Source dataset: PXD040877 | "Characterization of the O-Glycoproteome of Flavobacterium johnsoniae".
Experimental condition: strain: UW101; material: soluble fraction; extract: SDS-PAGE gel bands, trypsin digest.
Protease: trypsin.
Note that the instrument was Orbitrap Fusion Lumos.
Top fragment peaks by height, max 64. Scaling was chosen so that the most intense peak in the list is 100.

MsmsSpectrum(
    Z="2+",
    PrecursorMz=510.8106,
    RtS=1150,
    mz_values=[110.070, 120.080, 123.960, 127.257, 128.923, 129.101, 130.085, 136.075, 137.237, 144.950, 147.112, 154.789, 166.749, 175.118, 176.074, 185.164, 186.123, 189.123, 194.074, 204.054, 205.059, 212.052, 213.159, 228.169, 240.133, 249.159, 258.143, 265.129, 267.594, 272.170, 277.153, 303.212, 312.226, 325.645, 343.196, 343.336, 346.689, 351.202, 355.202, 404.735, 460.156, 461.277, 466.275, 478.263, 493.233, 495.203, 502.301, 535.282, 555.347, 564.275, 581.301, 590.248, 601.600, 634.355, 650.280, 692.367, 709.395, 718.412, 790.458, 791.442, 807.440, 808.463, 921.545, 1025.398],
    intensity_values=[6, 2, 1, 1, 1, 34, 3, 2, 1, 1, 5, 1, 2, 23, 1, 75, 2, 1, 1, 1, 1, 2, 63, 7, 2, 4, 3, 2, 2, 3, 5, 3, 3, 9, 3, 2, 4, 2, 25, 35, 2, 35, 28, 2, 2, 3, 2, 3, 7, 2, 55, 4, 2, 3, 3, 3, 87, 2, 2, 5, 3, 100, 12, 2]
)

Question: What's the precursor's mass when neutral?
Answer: It is 1019.607 Da, since (m/z − 1.00728) × 2 gives that value.

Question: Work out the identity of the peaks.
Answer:
* 175.118 = y(1) +R
* 303.212 = y(2) +K
* 466.275 = y(3) +Y
* 581.301 = y(4) +D
* 709.395 = y(5) +K
* 355.202 = y(5) 2+
* 808.463 = y(6) +V
* 404.735 = y(6) 2+
* 921.545 = y(7) +L
* 461.277 = y(7) 2+
* 213.159 = b(2) +VL
* 312.226 = b(3) +V
* 555.347 = b(5) +KD
* 718.412 = b(6) +Y
* 564.275 = y(4)-NH3
* 692.367 = y(5)-NH3
* 346.689 = y(5)-NH3 2+
* 790.458 = y(6)-H2O
* 791.442 = y(6)-NH3
* 185.164 = a(2)
* 502.301 = prec-NH3 2+
* 228.169 = internal-VK
* 343.196 = internal-VKD
* 535.282 = internal-KDYK
* 136.075 = immonium Y

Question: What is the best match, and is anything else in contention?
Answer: VLVKDYKR
Confidence: confident, 99%

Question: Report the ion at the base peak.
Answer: For m/z 808.463, the assignment is y(6): the last 6 residues (VKDYKR), charge 1+.